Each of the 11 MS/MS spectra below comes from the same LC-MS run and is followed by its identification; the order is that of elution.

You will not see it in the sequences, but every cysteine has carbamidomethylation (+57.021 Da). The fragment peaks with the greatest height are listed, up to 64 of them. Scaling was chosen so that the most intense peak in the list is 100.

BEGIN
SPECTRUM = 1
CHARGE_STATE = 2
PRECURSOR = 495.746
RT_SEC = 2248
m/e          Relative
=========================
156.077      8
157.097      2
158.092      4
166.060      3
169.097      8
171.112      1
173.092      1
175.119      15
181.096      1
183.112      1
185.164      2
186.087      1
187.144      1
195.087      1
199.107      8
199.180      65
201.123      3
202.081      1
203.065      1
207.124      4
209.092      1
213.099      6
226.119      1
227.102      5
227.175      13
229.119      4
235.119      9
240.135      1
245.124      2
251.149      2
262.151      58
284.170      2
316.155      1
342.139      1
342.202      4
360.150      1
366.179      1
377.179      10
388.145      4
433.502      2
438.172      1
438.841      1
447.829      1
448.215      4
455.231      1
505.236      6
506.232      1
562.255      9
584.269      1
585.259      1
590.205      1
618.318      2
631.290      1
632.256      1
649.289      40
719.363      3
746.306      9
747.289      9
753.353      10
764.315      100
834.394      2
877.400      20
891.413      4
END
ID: LLDSNADSR, 99%
Chemical formula: C39H67N13O17 | Bonds covered: 8 of 8 | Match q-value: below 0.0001 | Protein: Adenylate/guanylate cyclase (SPO0688, Q5LVL2) | Residues whose order the peaks leave open: none
Labelled peaks: 158.092 y1-NH3, 175.119 y1, 186.087 NA internal, 199.180 a2, 201.123 LD-CO internal, 202.081 SN internal, 203.065 DS internal, 227.175 b2, 229.119 LD internal, 245.124 y2-NH3, 262.151 y2, 342.202 b3, 360.150 y3-NH3, 377.179 y3, 388.145 DSNA internal, 448.215 y4, 562.255 y5, 632.256 y6-NH3, 649.289 y6, 746.306 y7-H2O, 747.289 y7-NH3, 764.315 y7, 877.400 y8
Looks chimeric with: VGDTITNDR [z=2] - 157.097 b2, 505.236 y4, 618.318 y5, 719.363 y6, 834.394 y7, 891.413 y8

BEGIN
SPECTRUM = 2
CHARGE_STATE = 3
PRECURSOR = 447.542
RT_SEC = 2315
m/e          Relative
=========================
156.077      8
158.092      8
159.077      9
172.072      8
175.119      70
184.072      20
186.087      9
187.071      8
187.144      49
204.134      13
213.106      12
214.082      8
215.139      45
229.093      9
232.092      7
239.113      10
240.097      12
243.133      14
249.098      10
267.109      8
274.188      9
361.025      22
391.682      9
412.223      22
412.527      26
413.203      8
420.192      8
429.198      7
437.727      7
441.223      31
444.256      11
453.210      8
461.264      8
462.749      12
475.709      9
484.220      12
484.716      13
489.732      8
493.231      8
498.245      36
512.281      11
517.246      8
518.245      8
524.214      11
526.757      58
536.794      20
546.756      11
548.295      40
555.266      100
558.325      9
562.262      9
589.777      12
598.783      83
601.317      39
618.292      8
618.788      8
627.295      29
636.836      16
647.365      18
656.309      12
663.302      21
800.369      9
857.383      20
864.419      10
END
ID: SGSGGNGCVSFRR, 99%
Chemical formula: C52H85N21O19S | Bonds covered: 7 of 12 | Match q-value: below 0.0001 | Protein: GTPase Obg (obg, Q5LRY4) | Residues whose order the peaks leave open: G7-R12
Labelled peaks: 158.092 y1-NH3, 172.072 GN internal, 175.119 y1, 214.082 b3-H2O, 229.093 GGN internal, 232.092 b3, 441.223 y7^2+, 461.264 y3-NH3, 489.732 y8-NH3^2+, 498.245 y8^2+, 518.245 y9-NH3^2+, 526.757 y9^2+, 546.756 y10-NH3^2+, 548.295 y4-NH3, 555.266 y10^2+, 589.777 y11-H2O^2+, 598.783 y11^2+, 618.292 y12-H2O^2+, 618.788 y12-H2O^2+ isotope, 627.295 y12^2+, 647.365 y5-NH3, 864.419 y7-NH3

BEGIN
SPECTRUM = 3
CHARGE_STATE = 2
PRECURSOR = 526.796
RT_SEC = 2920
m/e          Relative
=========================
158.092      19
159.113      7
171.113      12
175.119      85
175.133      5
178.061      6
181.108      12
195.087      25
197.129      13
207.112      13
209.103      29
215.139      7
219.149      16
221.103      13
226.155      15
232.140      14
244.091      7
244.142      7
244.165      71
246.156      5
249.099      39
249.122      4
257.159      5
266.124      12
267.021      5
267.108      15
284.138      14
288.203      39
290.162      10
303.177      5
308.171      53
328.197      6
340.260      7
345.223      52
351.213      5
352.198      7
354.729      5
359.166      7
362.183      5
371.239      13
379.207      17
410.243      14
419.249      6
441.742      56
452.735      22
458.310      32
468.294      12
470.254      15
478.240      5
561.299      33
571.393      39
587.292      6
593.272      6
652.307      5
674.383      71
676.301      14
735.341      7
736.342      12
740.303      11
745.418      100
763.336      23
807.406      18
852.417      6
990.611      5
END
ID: LGHALTDAVR, 99%
Chemical formula: C45H77N15O14 | Bonds covered: 7 of 9 | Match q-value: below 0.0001 | Protein: Tautomerase, putative (SPO1474, Q5LTE0) | Residues whose order the peaks leave open: T6-D7, A8-V9
Labelled peaks: 158.092 y1-NH3, 171.113 b2, 175.119 y1, 181.108 HA-CO internal, 195.087 GH internal, 197.129 LT-H2O internal, 209.103 HA internal, 215.139 LT internal, 257.159 y2-NH3, 266.124 GHA internal, 290.162 b3-H2O, 308.171 b3, 328.197 y3-NH3, 345.223 y3, 351.213 a4, 379.207 b4, 441.742 y8^2+, 470.254 y9^2+, 561.299 y5, 674.383 y6, 745.418 y7

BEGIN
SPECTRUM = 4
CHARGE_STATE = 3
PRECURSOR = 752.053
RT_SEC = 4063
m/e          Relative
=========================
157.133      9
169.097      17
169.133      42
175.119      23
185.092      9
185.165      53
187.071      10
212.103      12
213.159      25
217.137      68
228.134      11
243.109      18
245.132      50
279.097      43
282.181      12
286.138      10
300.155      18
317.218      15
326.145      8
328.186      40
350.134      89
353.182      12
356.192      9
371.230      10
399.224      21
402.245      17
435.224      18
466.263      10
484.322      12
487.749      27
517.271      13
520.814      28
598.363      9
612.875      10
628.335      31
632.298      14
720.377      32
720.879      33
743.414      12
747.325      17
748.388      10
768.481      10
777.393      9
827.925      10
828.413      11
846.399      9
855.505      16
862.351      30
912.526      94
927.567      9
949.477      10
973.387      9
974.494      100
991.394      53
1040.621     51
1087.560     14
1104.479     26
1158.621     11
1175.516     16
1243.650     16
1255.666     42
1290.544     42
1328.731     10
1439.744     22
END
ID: IMLNQTNPSPALPEGERSTAK, 90%
Chemical formula: C95H160N28O33S | Bonds covered: 9 of 20 | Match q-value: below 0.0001 | Protein: Peptide/opine/nickel uptake family ABC transporter, periplasmic substrate-binding protein (SPO2814, Q5LPN4) | Residues whose order the peaks leave open: I1-M2, L3-Q5, P8-S9, P13-E14, G15-K21
Labelled peaks: 217.137 a2, 245.132 b2, 282.181 PAL internal, 353.182 PSPA internal, 356.192 LNQ internal, 466.263 PSPAL internal, 487.749 y9^2+, 628.335 y12^2+, 720.377 y14^2+, 720.879 y14^2+ isotope, 748.388 y7, 777.393 y15^2+, 827.925 y16^2+, 974.494 y9, 1087.560 y10, 1158.621 y11, 1255.666 y12, 1439.744 y14
Looks chimeric with: LVDALEDDDDVQR [z=2] - 175.119 y1, 213.159 b2, 328.186 b3, 399.224 b4, 402.245 y3, 517.271 y4, 632.298 y5, 747.325 y6, 862.351 y7, 991.394 y8, 1104.479 y9, 1175.516 y10, 1290.544 y11

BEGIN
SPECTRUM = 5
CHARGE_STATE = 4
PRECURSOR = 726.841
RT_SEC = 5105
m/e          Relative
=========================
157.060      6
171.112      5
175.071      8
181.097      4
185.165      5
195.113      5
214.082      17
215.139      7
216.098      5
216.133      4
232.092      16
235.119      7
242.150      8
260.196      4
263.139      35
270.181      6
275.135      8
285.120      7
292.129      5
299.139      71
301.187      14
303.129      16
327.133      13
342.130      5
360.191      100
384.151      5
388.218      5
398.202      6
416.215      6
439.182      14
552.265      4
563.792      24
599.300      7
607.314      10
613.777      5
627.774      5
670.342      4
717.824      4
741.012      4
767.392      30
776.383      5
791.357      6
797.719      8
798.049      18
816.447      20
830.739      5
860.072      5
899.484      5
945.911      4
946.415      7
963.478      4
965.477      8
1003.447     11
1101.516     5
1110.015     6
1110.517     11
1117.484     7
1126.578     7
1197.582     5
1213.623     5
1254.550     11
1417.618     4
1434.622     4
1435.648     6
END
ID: YYGYTSRPEPDNHPTPPEDLSKPPF, 90%
Chemical formula: C133H186N32O42 | Bonds covered: 6 of 24 | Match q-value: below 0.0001 | Protein: Uncharacterized protein (SPO1044a, V5UYW2) | Residues whose order the peaks leave open: Y4-E9, P10-T15, P16-K22, P24-F25
Labelled peaks: 263.139 y2, 299.139 a2, 327.133 b2, 342.130 EPD internal, 360.191 y3, 384.151 b3, 439.182 PEPD internal, 552.265 PPEDL internal, 563.792 y10^2+, 670.342 PEDLSK internal, 860.072 y23^3+, 1117.484 b9, 1126.578 y10
Looks chimeric with: SSGALVGLYQDGKTEMAPHM[+15.9949]PTSEAALK [z=4] - 175.071 b2, 232.092 b3, 260.196 y2, 303.129 b4, 416.215 b5, 816.447 y8, 963.478 y9, 1197.582 y11

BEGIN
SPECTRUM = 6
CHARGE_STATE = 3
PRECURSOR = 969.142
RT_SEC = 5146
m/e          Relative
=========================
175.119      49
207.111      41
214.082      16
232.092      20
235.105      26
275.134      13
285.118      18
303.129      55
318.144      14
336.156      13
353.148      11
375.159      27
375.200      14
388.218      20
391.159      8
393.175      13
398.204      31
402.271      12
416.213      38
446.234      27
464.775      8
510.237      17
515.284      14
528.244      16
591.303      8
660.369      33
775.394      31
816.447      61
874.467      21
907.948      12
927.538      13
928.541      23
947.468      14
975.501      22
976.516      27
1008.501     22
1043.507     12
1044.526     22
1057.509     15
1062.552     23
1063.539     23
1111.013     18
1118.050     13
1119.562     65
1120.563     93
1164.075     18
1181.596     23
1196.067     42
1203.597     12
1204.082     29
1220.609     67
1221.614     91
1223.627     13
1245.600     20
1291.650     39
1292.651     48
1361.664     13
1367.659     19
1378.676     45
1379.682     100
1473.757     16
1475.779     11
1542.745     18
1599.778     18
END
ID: SSGALVGLYQDGKTEM[+15.9949]APHMPTSEAALK, 90%
Chemical formula: C124H201N33O43S2 | Bonds covered: 10 of 27 | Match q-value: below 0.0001 | Protein: Polyamine ABC trasnporter, periplasmic polyamine-binding protein (SPO3473, Q5LMT9) | Residues whose order the peaks leave open: S1-G3, G7-L8, Y9-Q10, G12-A17, P18-M20, P21-E24, A25-K28
Labelled peaks: 214.082 b3-H2O, 232.092 b3, 275.134 a4, 285.118 b4-H2O, 303.129 b4, 388.218 a5, 398.204 b5-H2O, 402.271 y4, 416.213 b5, 515.284 b6, 591.303 y11^2+, 816.447 y8, 907.948 y17^2+, 976.516 b10, 1111.013 y20^2+, 1164.075 y22-CH4SO^2+, 1181.596 y11, 1196.067 y22^2+, 1245.600 y23^2+

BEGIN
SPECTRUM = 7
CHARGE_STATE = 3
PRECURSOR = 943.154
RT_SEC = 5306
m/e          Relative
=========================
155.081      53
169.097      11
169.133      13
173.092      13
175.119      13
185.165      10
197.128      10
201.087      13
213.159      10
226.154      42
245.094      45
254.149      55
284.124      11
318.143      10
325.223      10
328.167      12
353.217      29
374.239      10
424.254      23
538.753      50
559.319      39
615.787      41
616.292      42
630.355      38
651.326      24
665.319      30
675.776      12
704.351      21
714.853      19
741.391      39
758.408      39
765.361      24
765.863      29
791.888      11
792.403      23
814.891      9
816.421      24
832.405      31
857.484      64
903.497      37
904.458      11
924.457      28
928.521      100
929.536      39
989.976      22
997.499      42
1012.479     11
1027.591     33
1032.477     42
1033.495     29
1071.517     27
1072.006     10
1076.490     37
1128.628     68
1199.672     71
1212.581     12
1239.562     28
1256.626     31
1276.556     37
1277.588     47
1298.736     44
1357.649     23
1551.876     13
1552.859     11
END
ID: AEPGNANHLGAPM[+15.9949]PGVVATVAVQAGQQVK, 90%
Chemical formula: C121H199N37O39S | Bonds covered: 13 of 28 | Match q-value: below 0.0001 | Protein: Pyruvate carboxylase (pyc, Q5LU87) | Residues whose order the peaks leave open: A1-E2, P3-A11, P12-M13, P14-V16, G25-Q26, Q27-K29
Labelled peaks: 173.092 a2, 201.087 b2, 254.149 PGV internal, 284.124 EPG internal, 353.217 PGVV internal, 374.239 y3, 424.254 PGVVA internal, 559.319 y5, 630.355 y6, 741.391 y7-NH3, 758.408 y7, 765.361 b16^2+, 765.863 b16^2+ isotope, 814.891 b17^2+, 857.484 y8, 928.521 y9, 1027.591 y10, 1032.477 b11, 1128.628 y11, 1199.672 y12, 1212.581 b13-CH4SO, 1276.556 b13, 1298.736 y13, 1551.876 y16

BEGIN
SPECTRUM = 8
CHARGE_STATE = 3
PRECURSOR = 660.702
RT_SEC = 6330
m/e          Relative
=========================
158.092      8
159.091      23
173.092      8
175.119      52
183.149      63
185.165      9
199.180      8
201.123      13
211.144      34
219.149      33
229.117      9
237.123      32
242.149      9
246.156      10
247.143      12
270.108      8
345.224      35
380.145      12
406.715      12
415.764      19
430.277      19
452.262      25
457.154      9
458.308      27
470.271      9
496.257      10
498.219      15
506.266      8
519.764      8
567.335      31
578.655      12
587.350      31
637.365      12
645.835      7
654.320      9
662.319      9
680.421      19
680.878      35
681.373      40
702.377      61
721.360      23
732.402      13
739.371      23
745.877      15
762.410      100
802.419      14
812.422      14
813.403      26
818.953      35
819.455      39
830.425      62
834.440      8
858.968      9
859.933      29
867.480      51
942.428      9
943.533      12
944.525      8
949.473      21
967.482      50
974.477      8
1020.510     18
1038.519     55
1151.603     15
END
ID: VFPLYSTNIDSITVVRR, 90%
Chemical formula: C90H146N24O26 | Bonds covered: 7 of 16 | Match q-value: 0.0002 | Protein: Large ribosomal subunit protein bL19 (rplS, Q5LNE8) | Residues whose order the peaks leave open: V1-F2, T7-D10, S11-R16
Labelled peaks: 158.092 y1-NH3, 175.119 y1, 219.149 a2, 247.143 b2, 415.764 y7^2+, 578.655 y15^3+, 637.365 y11^2+, 680.878 y12^2+, 762.410 y13^2+, 818.953 y14^2+, 819.455 y14^2+ isotope, 858.968 y15-NH3^2+, 867.480 y15^2+

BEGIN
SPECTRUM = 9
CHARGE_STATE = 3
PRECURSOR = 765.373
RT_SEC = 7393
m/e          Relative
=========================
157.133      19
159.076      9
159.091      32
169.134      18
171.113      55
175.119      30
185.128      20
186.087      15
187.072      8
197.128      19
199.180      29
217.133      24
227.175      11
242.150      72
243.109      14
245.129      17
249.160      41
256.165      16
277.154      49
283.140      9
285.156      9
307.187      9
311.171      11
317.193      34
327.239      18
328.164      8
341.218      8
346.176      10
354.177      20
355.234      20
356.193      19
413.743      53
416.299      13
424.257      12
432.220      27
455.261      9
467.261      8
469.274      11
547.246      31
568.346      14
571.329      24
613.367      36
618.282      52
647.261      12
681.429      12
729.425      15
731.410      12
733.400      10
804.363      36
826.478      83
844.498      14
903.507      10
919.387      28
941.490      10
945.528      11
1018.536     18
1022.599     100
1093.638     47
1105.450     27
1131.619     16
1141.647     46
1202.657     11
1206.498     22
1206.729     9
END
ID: LIGGQLVYPFTGEDWADDAAR, 98%
Chemical formula: C104H152N26O33 | Bonds covered: 14 of 20 | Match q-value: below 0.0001 | Protein: [acyl-carrier-protein] S-malonyltransferase (SPO0586, Q5LVV9) | Residues whose order the peaks leave open: L6-V7, P9-F10, G12-E13
Labelled peaks: 159.091 imm. W, 175.119 y1, 199.180 a2, 227.175 b2, 243.109 GGQ internal, 317.193 y3, 328.164 PFT-H2O internal, 341.218 b4, 346.176 PFT internal, 356.193 IGGQ internal, 432.220 y4, 469.274 b5, 547.246 y5, 618.282 y6, 681.429 b7, 804.363 y7, 826.478 b8-H2O, 844.498 b8, 919.387 y8, 1105.450 y10, 1206.498 y11
Looks chimeric with: VAALLSGDVDFIAPVPPTDLKR [z=3] - 171.113 b2, 242.150 b3, 355.234 b4, 416.299 y3, 729.425 y6, 941.490 b10, 1022.599 y9, 1093.638 y10

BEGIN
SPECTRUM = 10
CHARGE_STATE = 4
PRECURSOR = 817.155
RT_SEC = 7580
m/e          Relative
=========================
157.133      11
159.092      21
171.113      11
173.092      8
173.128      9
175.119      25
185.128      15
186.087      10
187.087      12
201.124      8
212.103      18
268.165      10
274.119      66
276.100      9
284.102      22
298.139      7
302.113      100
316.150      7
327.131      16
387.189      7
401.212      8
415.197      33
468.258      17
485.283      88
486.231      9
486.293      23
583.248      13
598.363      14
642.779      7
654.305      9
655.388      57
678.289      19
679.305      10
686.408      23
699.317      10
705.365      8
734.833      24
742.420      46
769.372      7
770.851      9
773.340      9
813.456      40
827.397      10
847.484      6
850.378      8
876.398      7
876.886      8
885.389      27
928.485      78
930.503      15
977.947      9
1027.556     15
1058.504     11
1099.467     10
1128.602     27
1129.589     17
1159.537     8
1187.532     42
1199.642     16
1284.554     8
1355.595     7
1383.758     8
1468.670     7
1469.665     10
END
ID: DWLAEAERSEPNDANAIALATVDASGLPNVR, 99%
Chemical formula: C139H221N41O50 | Bonds covered: 16 of 30 | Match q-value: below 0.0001 | Protein: Pyridoxine/pyridoxamine 5'-phosphate oxidase (pdxH, Q5LRI7) | Residues whose order the peaks leave open: D1-W2, E5-E10, P11-A16, A18-L19, P28-V30
Labelled peaks: 157.133 LA-CO internal, 159.092 imm. W, 171.113 GL internal, 173.092 AT internal, 173.128 TV-CO internal, 175.119 y1, 185.128 LA internal, 186.087 AN internal, 201.124 TV internal, 212.103 PN internal, 268.165 GLP internal, 274.119 a2, 284.102 b2-H2O, 298.139 TVD-H2O internal, 302.113 b2, 316.150 TVD internal, 327.131 PND internal, 387.189 ATVD internal, 415.197 b3, 468.258 y4-NH3, 485.283 y4, 486.231 b4, 583.248 PNDANA internal, 598.363 y5, 655.388 y6, 742.420 y7, 813.456 y8, 885.389 b16^2+, 928.485 y9, 1027.556 y10, 1128.602 y11, 1159.537 a10, 1187.532 b10, 1199.642 y12, 1383.758 y14

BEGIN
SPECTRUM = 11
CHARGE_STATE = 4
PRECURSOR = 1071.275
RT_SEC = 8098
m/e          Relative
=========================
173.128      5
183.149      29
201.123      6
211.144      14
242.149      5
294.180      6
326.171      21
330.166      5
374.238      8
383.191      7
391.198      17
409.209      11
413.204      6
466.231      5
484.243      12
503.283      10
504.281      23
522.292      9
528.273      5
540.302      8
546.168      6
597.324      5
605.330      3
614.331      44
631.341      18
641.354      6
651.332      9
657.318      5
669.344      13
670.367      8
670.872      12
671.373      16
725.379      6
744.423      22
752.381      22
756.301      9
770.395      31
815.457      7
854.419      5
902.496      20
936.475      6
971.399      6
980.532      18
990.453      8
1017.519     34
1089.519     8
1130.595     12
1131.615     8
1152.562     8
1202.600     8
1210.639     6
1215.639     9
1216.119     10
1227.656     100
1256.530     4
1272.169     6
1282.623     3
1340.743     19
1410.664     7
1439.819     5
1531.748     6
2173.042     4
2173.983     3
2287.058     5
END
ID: EPISLETPIGDEEDSQLGDFIEDKNAVLPLDSAIQENLK, 90%
Chemical formula: C186H297N45O70 | Bonds covered: 17 of 38 | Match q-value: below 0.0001 | Protein: RNA polymerase sigma factor RpoD (rpoD, Q5LSL7) | Residues whose order the peaks leave open: E1-L5, P8-I9, G10-D11, D14-A26, N37-K39
Labelled peaks: 173.128 IS-CO internal, 183.149 PI-CO internal, 201.123 IS internal, 211.144 PI internal, 242.149 QL internal, 326.171 PLD internal, 330.166 SLE internal, 374.238 y3, 383.191 PIGD internal, 409.209 b4-H2O, 413.204 PLDS internal, 503.283 y4, 522.292 b5-H2O, 540.302 b5, 597.324 PLDSAI internal, 605.330 y11-H2O^2+, 614.331 y11^2+, 631.341 y5, 651.332 b6-H2O, 669.344 b6, 670.872 y12^2+, 671.373 y12^2+ isotope, 744.423 y6, 752.381 b7-H2O, 770.395 b7, 815.457 y7, 902.496 y8, 980.532 b9, 1017.519 y9, 1130.595 y10, 1152.562 b11, 1210.639 y11-NH3, 1227.656 y11, 1340.743 y12, 1410.664 b13, 1439.819 y13

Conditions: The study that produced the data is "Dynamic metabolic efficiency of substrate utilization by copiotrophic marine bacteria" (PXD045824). The study covers Alteromonas macleodii and Ruegeria pomeroyi DSS-3. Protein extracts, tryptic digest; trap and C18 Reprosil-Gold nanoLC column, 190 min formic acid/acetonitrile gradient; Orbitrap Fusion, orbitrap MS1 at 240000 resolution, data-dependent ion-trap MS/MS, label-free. Peptides were generated by digestion with trypsin. Spectra were acquired on Orbitrap Fusion.